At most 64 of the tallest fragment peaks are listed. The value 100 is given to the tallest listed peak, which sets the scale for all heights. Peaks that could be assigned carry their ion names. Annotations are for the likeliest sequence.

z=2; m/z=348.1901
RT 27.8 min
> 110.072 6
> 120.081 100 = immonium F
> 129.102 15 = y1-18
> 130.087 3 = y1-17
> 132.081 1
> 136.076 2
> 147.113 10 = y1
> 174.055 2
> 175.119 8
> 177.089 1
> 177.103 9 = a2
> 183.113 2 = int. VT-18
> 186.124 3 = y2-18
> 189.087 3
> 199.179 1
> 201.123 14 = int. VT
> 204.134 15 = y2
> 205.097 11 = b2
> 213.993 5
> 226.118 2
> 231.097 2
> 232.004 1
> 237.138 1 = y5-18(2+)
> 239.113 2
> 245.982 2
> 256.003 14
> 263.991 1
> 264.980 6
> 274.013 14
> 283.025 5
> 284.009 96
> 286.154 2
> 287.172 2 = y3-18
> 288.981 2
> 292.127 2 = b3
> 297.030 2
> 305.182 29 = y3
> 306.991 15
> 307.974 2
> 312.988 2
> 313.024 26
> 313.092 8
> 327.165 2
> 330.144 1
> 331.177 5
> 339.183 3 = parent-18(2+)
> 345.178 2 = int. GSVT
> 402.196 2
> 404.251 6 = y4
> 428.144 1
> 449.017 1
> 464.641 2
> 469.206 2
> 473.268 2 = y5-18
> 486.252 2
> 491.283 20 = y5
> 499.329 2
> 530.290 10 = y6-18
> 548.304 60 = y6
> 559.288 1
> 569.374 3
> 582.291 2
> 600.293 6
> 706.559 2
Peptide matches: {"FGSVTGK": "99%"}
PTMs: none; Formula: C31H50N8O10; Calculated mass: 694.3650 Da; Organism: Homo sapiens; Residues whose order the peaks leave open: none

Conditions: Source species: Homo sapiens. Fragmentation by HCD.